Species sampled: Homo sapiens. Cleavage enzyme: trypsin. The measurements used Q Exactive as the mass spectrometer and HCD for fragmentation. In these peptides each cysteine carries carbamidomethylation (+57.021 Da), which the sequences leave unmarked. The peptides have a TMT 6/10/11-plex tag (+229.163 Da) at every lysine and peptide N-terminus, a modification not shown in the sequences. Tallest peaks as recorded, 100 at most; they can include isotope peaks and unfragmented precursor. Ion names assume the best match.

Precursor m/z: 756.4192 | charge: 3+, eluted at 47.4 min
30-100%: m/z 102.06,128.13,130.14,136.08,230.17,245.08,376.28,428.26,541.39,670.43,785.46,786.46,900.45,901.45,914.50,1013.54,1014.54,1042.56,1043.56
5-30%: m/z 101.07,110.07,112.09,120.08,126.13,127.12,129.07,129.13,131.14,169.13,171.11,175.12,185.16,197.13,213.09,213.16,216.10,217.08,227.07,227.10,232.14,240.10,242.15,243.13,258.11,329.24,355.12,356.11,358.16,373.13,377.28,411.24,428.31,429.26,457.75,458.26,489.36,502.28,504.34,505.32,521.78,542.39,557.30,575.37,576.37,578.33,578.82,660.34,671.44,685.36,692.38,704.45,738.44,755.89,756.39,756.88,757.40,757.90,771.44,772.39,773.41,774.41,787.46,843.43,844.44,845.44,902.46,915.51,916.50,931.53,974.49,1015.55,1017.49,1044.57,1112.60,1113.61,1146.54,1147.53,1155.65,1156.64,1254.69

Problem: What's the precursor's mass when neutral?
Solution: M = (m/z − 1.00728) × 3 = 2266.236 Da.

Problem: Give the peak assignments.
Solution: 175.12 [y1 +R], 232.14 [y2 +G], 428.26 [y4 +PV], 557.30 [y5 +E], 685.36 [y6 +Q], 772.39 [y7 +S], 843.43 [y8 +A], 900.45 [y9 +G], 1013.54 [y10 +L], 1112.60 [y11 +V], 329.24 [b1 +V], 428.31 [b2 +V], 541.39 [b3 +I], 670.43 [b4 +E], 785.46 [b5 +D], 914.50 [b6 +E], 1042.56 [b7 +Q], 1155.65 [b8 +L], 411.24 [y4-17], 129.07 [internal-GA], 169.13 [internal-PV-28], 171.11 [internal-LG], 185.16 [internal-VI-28], 197.13 [internal-PV], 213.16 [internal-VI], 216.10 [internal-SQ], 217.08 [internal-ED-28], 227.07 [internal-ED-18], 227.10 [internal-EP], 240.10 [internal-EQ-18], 242.15 [internal-QL], 243.13 [internal-IE], 245.08 [internal-ED], 258.11 [internal-EQ], 355.12 [internal-DEQ-18], 358.16 [internal-IED], 373.13 [internal-DEQ], 101.07 [imm Q], 102.06 [imm E], 112.09 [imm R-17], 230.17 [tag ion], 126.13 [tag reporter], 127.12 [tag reporter], 128.13 [tag reporter], 129.13 [tag reporter], 130.14 [tag reporter], 131.14 [tag reporter], 429.26 [y4+i], 542.39 [b3+i], 671.44 [b4+i], 786.46 [b5+i], 787.46 [b5+2i], 844.44 [y8+i], 845.44 [y8+2i], 901.45 [y9+i], 902.46 [y9+2i], 915.51 [b6+i], 1014.54 [y10+i], 1015.55 [y10+2i], 1043.56 [b7+i], 1044.57 [b7+2i], 1113.61 [y11+i], 1156.64 [b8+i]

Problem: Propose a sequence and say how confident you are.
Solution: VVIEDEQLVLGASQEPVGR
Confidence in the match: secure, 99%

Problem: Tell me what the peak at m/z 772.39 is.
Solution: The peak at m/z 772.39 is assigned to y7, which represents the last 7 residues (SQEPVGR), charge 1+.

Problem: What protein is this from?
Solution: Twinfilin-2 (TWF2, Q6IBS0), residues 30 to 48.